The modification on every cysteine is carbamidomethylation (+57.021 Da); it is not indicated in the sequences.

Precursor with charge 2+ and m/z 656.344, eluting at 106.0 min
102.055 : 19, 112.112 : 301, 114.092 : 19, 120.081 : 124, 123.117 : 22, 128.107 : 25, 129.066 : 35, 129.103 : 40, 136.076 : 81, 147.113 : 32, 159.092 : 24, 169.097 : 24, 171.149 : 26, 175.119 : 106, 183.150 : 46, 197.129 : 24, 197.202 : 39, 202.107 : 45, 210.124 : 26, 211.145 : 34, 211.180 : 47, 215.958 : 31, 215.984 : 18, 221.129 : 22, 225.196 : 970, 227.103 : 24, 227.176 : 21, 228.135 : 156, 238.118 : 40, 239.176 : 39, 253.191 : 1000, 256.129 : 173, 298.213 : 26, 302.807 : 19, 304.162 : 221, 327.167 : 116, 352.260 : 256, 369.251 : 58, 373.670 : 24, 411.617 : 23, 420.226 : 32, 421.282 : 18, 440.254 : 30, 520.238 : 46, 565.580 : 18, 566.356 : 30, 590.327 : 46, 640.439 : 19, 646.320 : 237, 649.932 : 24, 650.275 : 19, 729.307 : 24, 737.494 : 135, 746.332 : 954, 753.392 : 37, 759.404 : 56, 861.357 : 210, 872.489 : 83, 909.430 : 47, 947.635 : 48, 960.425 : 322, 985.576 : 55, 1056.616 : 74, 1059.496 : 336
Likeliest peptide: (+26.02)-LLVVDPETDER
Estimated confidence: high, 85%
Other contenders: something unlisted, very low, 15%
Monoisotopic mass: 1310.6718 Da
Observed mass: 1310.673 Da
What each peak is:
y1+ 175.119
y2+ 304.162
y4+ 520.238
y6+ 746.332
y6++ 373.670
y7+ 861.357
y8+ 960.425
y9+ 1059.496
b2+ 253.191
b3+ 352.260
b5+ 566.356
y6-NH3+ 729.307
a1+ 112.112
a2+ 225.196
int. PE 227.103
imm. E 102.055

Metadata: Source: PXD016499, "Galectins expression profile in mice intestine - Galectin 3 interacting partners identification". The sample was taken from Mus musculus. Sample details: strain: C57BL/6; material: jejunum enterocytes. Proteins were digested with trypsin. Fragmentation method: HCD.